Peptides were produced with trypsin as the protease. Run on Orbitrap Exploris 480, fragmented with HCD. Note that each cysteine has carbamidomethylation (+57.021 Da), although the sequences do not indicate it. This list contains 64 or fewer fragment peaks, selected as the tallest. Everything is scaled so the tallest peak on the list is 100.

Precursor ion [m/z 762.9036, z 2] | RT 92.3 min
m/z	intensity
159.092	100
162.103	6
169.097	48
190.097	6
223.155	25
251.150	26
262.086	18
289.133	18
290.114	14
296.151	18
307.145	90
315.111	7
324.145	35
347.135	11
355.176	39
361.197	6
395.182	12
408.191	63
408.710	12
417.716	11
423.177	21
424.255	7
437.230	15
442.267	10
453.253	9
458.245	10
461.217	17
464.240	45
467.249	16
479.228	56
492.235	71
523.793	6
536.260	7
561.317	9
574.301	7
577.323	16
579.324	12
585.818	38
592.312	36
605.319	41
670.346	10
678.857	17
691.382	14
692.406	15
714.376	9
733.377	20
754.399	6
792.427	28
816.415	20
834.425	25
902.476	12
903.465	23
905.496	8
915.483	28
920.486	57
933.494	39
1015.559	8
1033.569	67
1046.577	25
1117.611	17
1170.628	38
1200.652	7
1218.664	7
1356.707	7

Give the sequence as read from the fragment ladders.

Precursor: m/z 762.9036; charge: 2+; neutral mass: 1523.793 Da.

y series (read from the C-terminus; start 19.018, water plus a proton):
y2 307.145: +288.127 = possibly C(+57.02) + K (order not shown)
y3 408.191: +101.046 = T
y4 479.228: +71.037 = A
y5 592.312: +113.084 = L/I
y6 691.382: +99.070 = V
y7 792.427: +101.045 = T
y8 920.486: +128.059 = Q
y9 1033.569: +113.083 = L/I
y10 1170.628: +137.059 = H
y11 1356.707: +186.079 = W
From the final y ion to the full peptide (MH+): 168.09 = possibly A + P (order not shown)

b ladder from the N-terminus, baseline proton = 1.007:
b2 169.097: +168.090 = possibly A + P (order not shown)
b3 355.176: +186.079 = W
b4 492.235: +137.059 = H
b5 605.319: +113.084 = L/I
b6 733.377: +128.058 = Q
b7 834.425: +101.048 = T
b8 933.494: +99.069 = V
b9 1046.577: +113.083 = L/I
b10 1117.611: +71.034 = A
b11 1218.664: +101.053 = T
From the last b ion to the whole peptide (MH+, less water): 288.13 = possibly C(+57.02) + K (order not shown)

Reading, N- to C-terminus: [168.090 Da]WHLQTVLAT[288.127 Da] (unresolved stretches are given as masses). Read L as L or I.

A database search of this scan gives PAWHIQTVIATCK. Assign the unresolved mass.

- PA: calculated 168.090, observed 168.090
- C(+57.02)K: calculated 288.126, observed 288.127
The peptide's calculated mass is 1523.792 Da.

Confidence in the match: very high
Interpreted peaks: {"W immonium": 159.092, "b2": 169.097, "int. HI-CO": 223.155, "int. HI": 251.150, "int. TC": 262.086, "y2-H2O": 289.133, "y2-NH3": 290.114, "int. WH-CO": 296.151, "y2": 307.145, "int. WH": 324.145, "b3": 355.176, "int. AWH": 395.182, "y3": 408.191, "b7-H2O++": 408.710, "b7++": 417.716, "int. WHI": 437.230, "int. IQTV": 442.267, "b8-H2O++": 458.245, "y4-H2O": 461.217, "a4": 464.240, "b8++": 467.249, "y4": 479.228, "b4": 492.235, "b9++": 523.793, "y5-H2O": 574.301, "a5": 577.323, "y10++": 585.818, "y5": 592.312, "b5": 605.319, "y11-NH3++": 670.346, "y11++": 678.857, "y6": 691.382, "y12++": 714.376, "b6": 733.377, "y7": 792.427, "b7-H2O": 816.415, "b7": 834.425, "y8-H2O": 902.476, "y8-NH3": 903.465, "a8": 905.496, "b8-H2O": 915.483, "y8": 920.486, "b8": 933.494, "y9-H2O": 1015.559, "y9": 1033.569, "b9": 1046.577, "b10": 1117.611, "y10": 1170.628, "b11-H2O": 1200.652, "b11": 1218.664, "y11": 1356.707}